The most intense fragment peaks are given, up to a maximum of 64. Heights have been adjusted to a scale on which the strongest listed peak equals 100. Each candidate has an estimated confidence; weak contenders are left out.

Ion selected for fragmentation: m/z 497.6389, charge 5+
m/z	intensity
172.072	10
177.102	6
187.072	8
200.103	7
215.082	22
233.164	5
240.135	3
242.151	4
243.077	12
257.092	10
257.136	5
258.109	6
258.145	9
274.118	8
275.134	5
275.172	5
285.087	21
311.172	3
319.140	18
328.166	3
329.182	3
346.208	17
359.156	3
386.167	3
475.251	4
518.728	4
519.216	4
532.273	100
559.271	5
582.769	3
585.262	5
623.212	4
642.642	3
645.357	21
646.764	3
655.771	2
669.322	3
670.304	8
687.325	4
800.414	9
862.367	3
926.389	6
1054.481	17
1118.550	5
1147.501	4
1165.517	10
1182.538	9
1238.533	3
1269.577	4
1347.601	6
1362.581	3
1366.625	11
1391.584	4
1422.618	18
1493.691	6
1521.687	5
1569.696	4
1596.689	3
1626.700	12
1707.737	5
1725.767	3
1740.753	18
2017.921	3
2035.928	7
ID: unassigned

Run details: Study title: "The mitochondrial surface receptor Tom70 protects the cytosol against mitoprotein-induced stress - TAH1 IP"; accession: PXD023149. Sample: Saccharomyces cerevisiae. The sample was digested using trypsin. Acquisition was done on Q Exactive HF. Where isotope peaks gave a fragment's charge, it was converted to its singly charged m/z.